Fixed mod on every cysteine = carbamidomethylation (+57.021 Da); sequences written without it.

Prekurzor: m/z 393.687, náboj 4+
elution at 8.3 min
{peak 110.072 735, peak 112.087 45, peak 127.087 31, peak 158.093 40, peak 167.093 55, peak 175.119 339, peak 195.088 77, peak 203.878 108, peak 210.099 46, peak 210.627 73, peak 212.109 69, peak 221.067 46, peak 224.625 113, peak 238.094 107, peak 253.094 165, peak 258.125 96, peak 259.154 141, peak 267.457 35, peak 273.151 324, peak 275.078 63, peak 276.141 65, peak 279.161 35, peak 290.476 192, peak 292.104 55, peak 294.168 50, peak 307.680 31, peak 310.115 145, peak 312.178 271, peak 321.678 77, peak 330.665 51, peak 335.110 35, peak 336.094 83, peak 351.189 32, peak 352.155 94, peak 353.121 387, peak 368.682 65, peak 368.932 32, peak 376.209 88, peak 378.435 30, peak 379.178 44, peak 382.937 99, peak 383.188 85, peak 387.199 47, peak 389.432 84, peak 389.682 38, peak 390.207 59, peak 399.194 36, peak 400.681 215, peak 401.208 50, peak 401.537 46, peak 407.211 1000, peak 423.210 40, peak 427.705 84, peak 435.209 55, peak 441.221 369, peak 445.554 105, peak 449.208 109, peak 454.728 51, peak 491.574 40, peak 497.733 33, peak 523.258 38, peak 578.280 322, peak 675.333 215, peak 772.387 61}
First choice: (carb)-GHDHRGPPPHEHR
Posterior probability: 90%
Molecular formula: C65H94N28O19
Explained intensity: 66%
Cleavages seen: 10 of 12
Protein: Serine/threonine-protein phosphatase 1 regulatory subunit 10 (PPP1R10, Q96QC0)
Precursor neutral mass: 1570.719 Da
Order taken from the database: H4-G6
Fragment ions: 175.119 [y1+], 312.178 [y2+], 441.221 [y3+], 578.280 [y4+], 675.333 [y5+], 772.387 [y6+], 407.211 [y10+++], 445.554 [y11+++], 368.682 [y12++++], 238.094 [b2+], 353.121 [b3+], 352.155 [b6++], 400.681 [b7++], 267.457 [b7+++], 449.208 [b8++], 497.733 [b9++], 158.093 [y1-NH3+], 294.168 [y2-H2O+], 423.210 [y3-H2O+], 212.109 [y3-H2O++], 454.728 [y8-H2O++], 335.110 [b3-H2O+], 210.099 [a2+], 389.432 [precursor-NH3++++], 253.094 [int HD], 351.189 [int HRG], 110.072 [imm(H)], 112.087 [imm(R-NH3)], 368.932 [y12++++ M+1], 389.682 [precursor-NH3++++ M+1]

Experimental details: The sample originates from Homo sapiens. Protease for the digest: trypsin. MS/MS fragmentation: HCD.